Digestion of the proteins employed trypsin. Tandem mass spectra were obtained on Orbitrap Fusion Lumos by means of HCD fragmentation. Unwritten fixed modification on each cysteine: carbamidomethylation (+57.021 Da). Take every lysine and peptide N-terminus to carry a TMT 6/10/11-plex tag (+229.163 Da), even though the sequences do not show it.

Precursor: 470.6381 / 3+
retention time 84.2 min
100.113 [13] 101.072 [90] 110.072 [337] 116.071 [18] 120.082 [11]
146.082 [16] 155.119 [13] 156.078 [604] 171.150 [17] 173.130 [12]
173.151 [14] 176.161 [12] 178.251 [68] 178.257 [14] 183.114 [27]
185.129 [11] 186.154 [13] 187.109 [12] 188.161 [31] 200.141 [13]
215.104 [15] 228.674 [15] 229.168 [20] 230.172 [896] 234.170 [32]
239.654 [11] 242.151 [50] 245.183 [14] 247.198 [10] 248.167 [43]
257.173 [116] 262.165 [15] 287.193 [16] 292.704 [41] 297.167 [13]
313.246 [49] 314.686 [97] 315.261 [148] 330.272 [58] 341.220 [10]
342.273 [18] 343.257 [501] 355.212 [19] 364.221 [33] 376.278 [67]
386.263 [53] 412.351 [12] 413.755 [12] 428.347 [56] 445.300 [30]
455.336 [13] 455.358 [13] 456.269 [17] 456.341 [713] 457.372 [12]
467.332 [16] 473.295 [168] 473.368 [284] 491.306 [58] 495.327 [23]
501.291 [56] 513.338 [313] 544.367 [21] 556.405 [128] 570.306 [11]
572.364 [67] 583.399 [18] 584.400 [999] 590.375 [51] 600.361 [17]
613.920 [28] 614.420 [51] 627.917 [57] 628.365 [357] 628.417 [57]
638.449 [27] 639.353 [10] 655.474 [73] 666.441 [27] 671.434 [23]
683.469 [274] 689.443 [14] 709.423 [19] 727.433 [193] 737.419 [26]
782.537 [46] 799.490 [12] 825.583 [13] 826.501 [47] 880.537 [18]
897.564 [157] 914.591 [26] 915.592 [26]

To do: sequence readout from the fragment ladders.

The 3+ precursor at m/z 470.6381 corresponds to a neutral mass of 1408.892 Da.

For the y series, read from the C-terminus and start from water plus a proton (19.018):
y1 156.078: +137.060 = H
y2 513.338: +357.260 = K(+229.16)
y3 628.365: +115.027 = D
y4 727.433: +99.068 = V
y5 826.501: +99.068 = V
Delta mass, final y ion to intact peptide (MH+): 583.40 = an unassigned stretch

The b ladder begins at 1.007 (a proton) and is read from the N-terminus:
b1 343.257: +342.250 = L/I with the terminal +229.16
b2 456.341: +113.084 = L/I
b3 584.400: +128.059 = Q
b4 683.469: +99.069 = V
b5 782.537: +99.068 = V
b6 897.564: +115.027 = D
Gap from the last b ion to MH+ - H2O: 494.33 = maybe H + K(+229.16); order not shown

The matched peptide is LLQVVDKH, calculated mass 1408.881 Da. These steps cannot tell L from I.

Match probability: 99%
Fragment annotation: 101.072 immonium Q, 110.072 immonium H, 156.078 y1, 187.109 int VD-CO, 215.104 int VD, 230.172 cleaved tag, 242.151 int LQ, 257.173 y2++, 314.686 y3++, 315.261 a1, 341.220 int LQV, 343.257 b1, 355.212 y4-H2O++, 364.221 y4++, 413.755 y5++, 428.347 a2, 445.300 int DK-CO, 456.341 b2, 473.295 int DK, 495.327 y2-H2O, 513.338 y2, 556.405 a3, 572.364 int VDK, 584.400 b3, 627.917 b7++, 628.365 y3, 628.417 b7++ iso1, 655.474 a4, 666.441 b4-NH3, 671.434 int VVDK, 683.469 b4, 709.423 y4-H2O, 727.433 y4, 782.537 b5, 826.501 y5, 880.537 b6-NH3, 897.564 b6